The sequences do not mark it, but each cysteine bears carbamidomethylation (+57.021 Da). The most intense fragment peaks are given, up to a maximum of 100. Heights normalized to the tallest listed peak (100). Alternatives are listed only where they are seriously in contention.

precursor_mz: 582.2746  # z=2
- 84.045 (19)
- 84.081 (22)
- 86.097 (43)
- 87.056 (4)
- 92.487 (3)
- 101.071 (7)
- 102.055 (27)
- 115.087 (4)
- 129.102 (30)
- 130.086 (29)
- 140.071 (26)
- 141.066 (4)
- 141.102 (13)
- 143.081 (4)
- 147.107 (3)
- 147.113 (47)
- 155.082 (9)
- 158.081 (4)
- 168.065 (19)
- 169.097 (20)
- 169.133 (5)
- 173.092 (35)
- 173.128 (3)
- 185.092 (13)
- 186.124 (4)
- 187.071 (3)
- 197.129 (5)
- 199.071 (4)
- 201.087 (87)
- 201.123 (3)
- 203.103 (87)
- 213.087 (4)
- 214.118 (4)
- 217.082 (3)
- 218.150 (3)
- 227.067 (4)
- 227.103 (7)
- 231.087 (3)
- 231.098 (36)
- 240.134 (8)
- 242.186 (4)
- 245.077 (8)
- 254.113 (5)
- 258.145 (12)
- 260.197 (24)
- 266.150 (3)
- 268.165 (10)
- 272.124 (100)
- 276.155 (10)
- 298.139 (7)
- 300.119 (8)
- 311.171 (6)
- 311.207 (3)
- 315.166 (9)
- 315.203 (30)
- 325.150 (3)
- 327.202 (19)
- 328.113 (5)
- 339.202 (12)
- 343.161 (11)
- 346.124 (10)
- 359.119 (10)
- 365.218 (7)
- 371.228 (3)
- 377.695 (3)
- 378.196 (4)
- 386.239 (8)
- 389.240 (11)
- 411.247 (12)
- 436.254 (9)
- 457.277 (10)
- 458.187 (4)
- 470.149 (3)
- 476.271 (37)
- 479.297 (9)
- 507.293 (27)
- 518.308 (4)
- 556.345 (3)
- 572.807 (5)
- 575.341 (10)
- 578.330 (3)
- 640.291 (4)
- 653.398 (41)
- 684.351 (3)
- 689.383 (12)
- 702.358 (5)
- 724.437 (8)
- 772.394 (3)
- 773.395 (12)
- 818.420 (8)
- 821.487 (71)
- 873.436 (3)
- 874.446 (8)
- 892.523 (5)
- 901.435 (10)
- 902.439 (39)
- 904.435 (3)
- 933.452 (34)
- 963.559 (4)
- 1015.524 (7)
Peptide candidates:
#1 TEDENVSLEK, probability 99%
Molecular formula: C47H78N12O22
Theoretical neutral mass: 1162.5354 Da
Mass error: -0.6 ppm
Bonds covered: 8 of 9
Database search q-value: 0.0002
Source protein: B box-type domain-containing protein (si:dkey-183c6.9, A0A671URJ1)
Residues: 126-135
Stretches of unproven order: T1-E2
Explained peaks: [(84.045, "immonium E-H2O"), (84.081, "immonium K-NH3"), (86.097, "immonium L/I"), (87.056, "immonium N"), (102.055, "immonium E"), (129.102, "y_1-H2O"), (130.086, "y_1-NH3"), (147.113, "y_1"), (203.103, "a_2"), (213.087, "b_2-H2O"), (231.098, "b_2"), (258.145, "y_2-H2O"), (276.155, "y_2"), (325.150, "internal ENV-H2O"), (328.113, "b_3-H2O"), (343.161, "internal ENV"), (346.124, "b_3"), (359.119, "internal DEN"), (371.228, "y_3-H2O"), (389.240, "y_3"), (458.187, "internal DENV"), (476.271, "y_4"), (575.341, "y_5"), (689.383, "y_6"), (818.420, "y_7"), (933.452, "y_8")]

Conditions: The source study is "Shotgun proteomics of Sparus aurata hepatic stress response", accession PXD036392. Taxon: Sparus aurata. The proteins were cleaved with trypsin. Mass spectrometer used: Q Exactive.